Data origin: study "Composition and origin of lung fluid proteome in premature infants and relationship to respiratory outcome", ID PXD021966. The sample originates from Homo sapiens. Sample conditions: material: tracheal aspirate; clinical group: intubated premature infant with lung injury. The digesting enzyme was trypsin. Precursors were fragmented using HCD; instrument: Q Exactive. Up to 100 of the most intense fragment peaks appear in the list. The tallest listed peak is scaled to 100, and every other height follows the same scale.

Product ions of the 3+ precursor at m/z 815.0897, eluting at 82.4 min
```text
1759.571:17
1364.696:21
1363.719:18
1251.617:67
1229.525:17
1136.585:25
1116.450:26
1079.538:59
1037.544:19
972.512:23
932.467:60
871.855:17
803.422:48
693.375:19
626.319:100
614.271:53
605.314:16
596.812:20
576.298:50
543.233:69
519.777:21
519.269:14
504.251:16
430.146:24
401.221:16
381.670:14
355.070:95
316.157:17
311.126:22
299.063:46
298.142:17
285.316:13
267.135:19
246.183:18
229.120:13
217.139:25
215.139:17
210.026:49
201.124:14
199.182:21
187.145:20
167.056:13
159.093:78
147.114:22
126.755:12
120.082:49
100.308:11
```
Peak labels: 147.11 is y1, 246.18 is y2, 576.30 is y5, 803.42 is y7, 932.47 is y8, 1079.54 is y9, 596.81 is y10 2+, 1037.54 is b9, 519.27 is b9 2+, 1136.59 is b10, 1251.62 is b11, 626.32 is b11 2+, 1364.70 is b12, 199.18 is a2, 201.12 is internal IS, 229.12 is internal DI, 120.08 is immonium F
Peptide call: ILNERPENAVDIFENISQDVK (strong, 90%)
Formula: C106H171N29O37; Theoretical neutral mass: 2442.2391 Da; Error: +3.4 ppm; Share of listed intensity explained: 43%; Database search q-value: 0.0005; Organism: Homo sapiens; Measured neutral mass: 2442.247 Da; Residues whose order the peaks leave open: I1-A9, N15-I16, S17-D19